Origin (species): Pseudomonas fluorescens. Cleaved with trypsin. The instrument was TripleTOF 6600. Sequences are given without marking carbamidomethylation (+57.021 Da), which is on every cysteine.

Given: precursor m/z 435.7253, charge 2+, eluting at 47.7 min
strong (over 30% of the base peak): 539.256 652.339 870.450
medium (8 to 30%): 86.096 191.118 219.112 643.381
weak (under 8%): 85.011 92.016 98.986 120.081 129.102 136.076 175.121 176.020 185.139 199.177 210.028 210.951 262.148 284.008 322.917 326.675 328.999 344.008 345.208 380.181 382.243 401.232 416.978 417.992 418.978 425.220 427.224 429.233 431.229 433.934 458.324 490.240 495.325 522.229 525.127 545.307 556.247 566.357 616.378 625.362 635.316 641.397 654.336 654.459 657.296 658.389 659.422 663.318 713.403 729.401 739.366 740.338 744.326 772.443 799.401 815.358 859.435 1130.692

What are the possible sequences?
1. AFINYSR | 0.99

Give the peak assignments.
86.096 -> imm. L/I, 120.081 -> imm. F, 136.076 -> imm. Y, 175.121 -> y1, 191.118 -> a2, 219.112 -> b2, 262.148 -> y2, 326.675 -> y5^2+, 425.220 -> y3, 522.229 -> y4-NH3, 539.256 -> y4, 635.316 -> y5-NH3, 652.339 -> y5, 799.401 -> y6, 870.450 -> precursor

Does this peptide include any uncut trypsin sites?
No site was missed.

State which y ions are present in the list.
y1, y2, y3, y4, y5 and y6.

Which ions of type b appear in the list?
b2.